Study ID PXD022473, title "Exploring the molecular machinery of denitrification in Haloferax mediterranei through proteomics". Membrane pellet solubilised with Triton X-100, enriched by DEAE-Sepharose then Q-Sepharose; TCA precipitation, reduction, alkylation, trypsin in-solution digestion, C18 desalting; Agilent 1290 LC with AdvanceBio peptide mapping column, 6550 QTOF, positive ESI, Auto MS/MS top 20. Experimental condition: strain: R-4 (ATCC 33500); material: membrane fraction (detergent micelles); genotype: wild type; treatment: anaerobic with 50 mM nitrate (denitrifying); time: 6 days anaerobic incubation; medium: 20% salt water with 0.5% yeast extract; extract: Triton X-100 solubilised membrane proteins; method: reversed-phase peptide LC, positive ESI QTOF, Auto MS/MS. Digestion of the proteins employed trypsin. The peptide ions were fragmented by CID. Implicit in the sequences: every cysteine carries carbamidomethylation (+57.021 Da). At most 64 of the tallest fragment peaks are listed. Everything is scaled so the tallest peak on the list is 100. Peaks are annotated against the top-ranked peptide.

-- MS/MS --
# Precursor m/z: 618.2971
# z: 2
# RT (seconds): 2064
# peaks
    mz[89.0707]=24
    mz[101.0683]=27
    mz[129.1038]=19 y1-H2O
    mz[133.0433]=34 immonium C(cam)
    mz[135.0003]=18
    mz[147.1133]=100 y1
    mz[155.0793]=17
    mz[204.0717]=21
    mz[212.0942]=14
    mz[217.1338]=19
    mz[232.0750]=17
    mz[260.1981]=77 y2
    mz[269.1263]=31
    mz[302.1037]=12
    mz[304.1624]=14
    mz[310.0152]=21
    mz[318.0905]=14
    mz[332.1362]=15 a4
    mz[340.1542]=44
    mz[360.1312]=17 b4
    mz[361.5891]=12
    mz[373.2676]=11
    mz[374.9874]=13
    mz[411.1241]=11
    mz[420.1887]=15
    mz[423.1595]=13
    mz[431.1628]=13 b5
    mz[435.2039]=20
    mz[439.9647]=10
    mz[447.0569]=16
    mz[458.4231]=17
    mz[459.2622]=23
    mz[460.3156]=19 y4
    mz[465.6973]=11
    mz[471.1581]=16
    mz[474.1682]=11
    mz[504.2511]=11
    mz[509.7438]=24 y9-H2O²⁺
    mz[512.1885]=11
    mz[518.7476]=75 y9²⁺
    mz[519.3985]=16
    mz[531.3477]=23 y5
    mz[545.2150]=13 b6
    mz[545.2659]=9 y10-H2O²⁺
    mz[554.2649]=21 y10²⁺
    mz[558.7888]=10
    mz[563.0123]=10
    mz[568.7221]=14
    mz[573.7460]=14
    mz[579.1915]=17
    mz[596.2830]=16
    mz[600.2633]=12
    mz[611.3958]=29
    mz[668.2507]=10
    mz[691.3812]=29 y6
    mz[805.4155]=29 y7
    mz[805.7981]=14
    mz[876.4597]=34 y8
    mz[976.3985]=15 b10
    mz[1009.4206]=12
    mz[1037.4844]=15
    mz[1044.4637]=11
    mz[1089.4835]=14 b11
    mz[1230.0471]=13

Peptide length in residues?
It contains 12 residues.

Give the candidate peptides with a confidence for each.
- AGACANCASILK, probability 99%

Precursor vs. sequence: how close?
Using the theoretical m/z of 618.2972, one obtains an error of -0.1 ppm.

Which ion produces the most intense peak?
m/z 147.1133 is y1: the last residue (K), charge 1+.

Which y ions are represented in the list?
y1, y2, y4, y5, y6, y7, y8, y9 and y10.